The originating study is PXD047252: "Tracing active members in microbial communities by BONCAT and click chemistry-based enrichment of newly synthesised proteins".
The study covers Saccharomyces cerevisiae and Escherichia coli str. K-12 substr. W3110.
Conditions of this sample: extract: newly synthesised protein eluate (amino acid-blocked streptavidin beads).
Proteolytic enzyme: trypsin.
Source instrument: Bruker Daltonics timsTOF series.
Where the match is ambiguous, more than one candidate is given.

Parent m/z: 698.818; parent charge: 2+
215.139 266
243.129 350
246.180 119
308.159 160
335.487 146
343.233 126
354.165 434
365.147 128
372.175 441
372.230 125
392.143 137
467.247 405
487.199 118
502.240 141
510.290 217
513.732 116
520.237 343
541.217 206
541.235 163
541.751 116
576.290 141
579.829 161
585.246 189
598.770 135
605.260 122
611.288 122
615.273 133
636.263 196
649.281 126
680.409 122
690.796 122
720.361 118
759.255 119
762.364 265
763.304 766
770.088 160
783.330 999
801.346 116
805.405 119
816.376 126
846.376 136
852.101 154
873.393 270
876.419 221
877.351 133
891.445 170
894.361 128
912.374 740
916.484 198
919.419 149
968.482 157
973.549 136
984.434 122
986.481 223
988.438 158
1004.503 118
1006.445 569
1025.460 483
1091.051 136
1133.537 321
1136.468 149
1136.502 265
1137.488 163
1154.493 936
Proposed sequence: EIELEDKFENM, probability 99%
Modifications: none
Molecular formula: C60H93N13O23S
Bonds covered: 6 of 10
Precursor neutral mass: 1395.621 Da
Cleavage: one end was not made by the enzyme
Stretches of unproven order: E1-I2, D6-F8, N10-M11
Matched peaks: a2 215.139 | b3-H2O 354.165 | b3 372.175 | b4-H2O 467.247 | int(ELED) 487.199 | int(EDKF) 520.237 | y6 783.330 | y7-H2O 894.361 | y7 912.374 | b8-H2O 986.481 | b8 1004.503 | y8 1025.460 | b9 1133.537 | y9-H2O 1136.502 | y9-NH3 1137.488 | y9 1154.493